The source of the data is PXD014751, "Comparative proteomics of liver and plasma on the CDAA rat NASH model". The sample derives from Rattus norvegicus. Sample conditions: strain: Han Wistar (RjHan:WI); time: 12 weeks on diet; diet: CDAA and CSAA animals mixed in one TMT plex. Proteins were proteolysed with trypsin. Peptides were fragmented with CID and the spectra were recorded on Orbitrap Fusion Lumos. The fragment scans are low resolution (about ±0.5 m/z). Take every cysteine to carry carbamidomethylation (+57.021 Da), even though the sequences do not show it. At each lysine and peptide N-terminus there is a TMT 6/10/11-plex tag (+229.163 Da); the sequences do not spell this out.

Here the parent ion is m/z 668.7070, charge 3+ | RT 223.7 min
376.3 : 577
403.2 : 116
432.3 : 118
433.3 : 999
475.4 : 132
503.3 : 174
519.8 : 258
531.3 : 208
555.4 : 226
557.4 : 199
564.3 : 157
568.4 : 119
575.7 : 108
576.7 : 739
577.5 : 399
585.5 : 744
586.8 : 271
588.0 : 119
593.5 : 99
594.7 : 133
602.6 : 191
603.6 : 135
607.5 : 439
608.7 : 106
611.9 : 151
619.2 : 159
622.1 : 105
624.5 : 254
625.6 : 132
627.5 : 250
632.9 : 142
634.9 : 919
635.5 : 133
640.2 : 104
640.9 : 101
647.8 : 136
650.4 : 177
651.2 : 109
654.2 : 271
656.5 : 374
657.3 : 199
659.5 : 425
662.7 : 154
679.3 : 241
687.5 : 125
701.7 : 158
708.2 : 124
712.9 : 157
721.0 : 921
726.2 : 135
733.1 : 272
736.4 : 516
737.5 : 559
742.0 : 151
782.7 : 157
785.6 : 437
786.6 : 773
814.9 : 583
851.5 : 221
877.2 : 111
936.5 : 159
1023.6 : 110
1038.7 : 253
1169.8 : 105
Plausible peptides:
  TLLPMPGVMVGDMGK	99%
Modifications: only the fixed ones | Calculated mass: 2003.1023 Da | Mass error: -1.6 ppm | Intensity explained: 44% | Bonds covered: 9 of 14 | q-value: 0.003 | Protein: Peroxisomal acyl-coenzyme A oxidase 3 (Acox3, Q63448) | Species: Rattus norvegicus | Observed mass: 2003.099 Da
Peaks accounted for: 376.3 y1+, 433.3 y2+, 519.8 b8++, 557.4 b3+, 564.3 y3+, 585.5 b9++, 634.9 b10++, 679.3 y4+, 721.0 b12++, 736.4 y5+, 785.6 b5+, 786.6 b13++, 814.9 b14++, 1038.7 b8+, 1169.8 b9+